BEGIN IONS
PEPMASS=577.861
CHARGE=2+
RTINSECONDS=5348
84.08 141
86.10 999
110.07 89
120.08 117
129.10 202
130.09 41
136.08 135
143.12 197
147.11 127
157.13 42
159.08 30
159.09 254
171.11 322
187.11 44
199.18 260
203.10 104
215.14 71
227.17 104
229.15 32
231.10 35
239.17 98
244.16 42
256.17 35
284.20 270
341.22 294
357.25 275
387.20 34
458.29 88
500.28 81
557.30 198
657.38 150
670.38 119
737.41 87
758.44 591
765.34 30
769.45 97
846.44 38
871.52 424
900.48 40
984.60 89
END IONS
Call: VAIITAQTPLK (very high)
Calculated monoisotopic mass: 1153.7071 Da | Cleavages seen: 7 of 10 | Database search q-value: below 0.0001 | Source protein: General amino-acid permease GAP1 (GAP1, P19145) | Protein positions: 77-87 | Taxon: Saccharomyces cerevisiae | Precursor neutral mass: 1153.707 Da | Order taken from the database: V1-A2, A6-Q7, P9-L10
What each peak is:
86.10  imm. L/I
758.44  y7
871.52  y8
171.11  b2
357.25  y3
284.20  b3
199.18  internal II-28
129.10  y1-18
143.12  a2
657.38  y6
84.08  imm. K-17
147.11  y1
227.17  internal II
984.60  y9
458.29  y4
215.14  internal IT
130.09  y1-17
Probably co-isolated: VGVMVLGPAGAGK/2 at m/z 578.33, with b3 256.17, b4 387.20, y6 500.28, y7 557.30, y8 670.38, y9 769.45

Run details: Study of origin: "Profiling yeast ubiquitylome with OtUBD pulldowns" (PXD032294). Source organism: Saccharomyces cerevisiae. The sample: material: whole cell lysate, affinity pulldown eluate; medium: YPD; time: mid-exponential phase. The proteins underwent trypsin digestion. The spectra were recorded on Q Exactive.